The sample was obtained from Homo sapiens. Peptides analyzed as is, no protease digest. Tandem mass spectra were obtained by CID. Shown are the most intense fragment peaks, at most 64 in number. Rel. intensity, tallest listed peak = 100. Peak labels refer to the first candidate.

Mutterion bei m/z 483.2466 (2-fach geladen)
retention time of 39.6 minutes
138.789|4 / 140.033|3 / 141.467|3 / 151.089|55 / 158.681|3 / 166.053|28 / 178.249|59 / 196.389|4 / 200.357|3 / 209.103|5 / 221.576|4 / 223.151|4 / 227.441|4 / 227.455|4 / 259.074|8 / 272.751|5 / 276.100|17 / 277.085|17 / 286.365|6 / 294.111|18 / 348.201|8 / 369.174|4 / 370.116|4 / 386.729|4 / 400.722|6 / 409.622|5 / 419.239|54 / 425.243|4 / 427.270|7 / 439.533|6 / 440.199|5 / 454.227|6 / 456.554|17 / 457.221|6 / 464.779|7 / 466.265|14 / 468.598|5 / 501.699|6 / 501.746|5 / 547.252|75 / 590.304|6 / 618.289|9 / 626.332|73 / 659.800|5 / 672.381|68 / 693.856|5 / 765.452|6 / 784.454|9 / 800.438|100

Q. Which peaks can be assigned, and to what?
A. 166.053 (y1); 294.111 (y2); 547.252 (y5); 618.289 (y6); 348.201 (b3); 419.239 (b4); 672.381 (b7); 800.438 (b8); 400.722 (b8^2+); 276.100 (y2-18); 277.085 (y2-17); 209.103 (int. HA)

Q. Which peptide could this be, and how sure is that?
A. LPHAPGVQM(+15.99)
Confidence: high
Other candidates: nothing close

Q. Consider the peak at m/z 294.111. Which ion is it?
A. For m/z 294.111, the assignment is y2: the last 2 residues (QM), charge 1+.